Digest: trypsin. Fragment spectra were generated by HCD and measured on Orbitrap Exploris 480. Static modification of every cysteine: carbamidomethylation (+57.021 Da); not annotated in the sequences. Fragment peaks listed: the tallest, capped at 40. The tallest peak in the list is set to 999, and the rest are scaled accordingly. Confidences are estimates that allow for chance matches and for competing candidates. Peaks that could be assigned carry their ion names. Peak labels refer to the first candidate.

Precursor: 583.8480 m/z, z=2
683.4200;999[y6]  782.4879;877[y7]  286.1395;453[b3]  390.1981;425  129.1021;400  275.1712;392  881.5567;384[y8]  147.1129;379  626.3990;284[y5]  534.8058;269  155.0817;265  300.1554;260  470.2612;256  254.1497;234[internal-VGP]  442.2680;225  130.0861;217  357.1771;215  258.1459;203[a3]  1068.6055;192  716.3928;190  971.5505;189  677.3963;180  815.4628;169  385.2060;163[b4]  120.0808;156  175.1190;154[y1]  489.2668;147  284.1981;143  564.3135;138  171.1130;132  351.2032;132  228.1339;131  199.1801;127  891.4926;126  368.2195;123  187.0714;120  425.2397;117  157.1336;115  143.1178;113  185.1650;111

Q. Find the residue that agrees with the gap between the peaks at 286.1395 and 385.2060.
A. Measured gap 99.0665 versus residue mass 99.0684: a match to valine (V).

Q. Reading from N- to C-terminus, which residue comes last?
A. The residue is arginine (R).

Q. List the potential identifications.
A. N(+0.98)GIVVGPILQR (prob. 0.95)

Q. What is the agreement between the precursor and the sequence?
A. The calculated m/z equals 583.8482; accordingly, the error equals -0.4 ppm.

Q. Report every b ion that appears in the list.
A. b3 and b4.

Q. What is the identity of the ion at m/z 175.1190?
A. m/z 175.1190 is labelled y1, which refers to the last residue (R), charge 1+.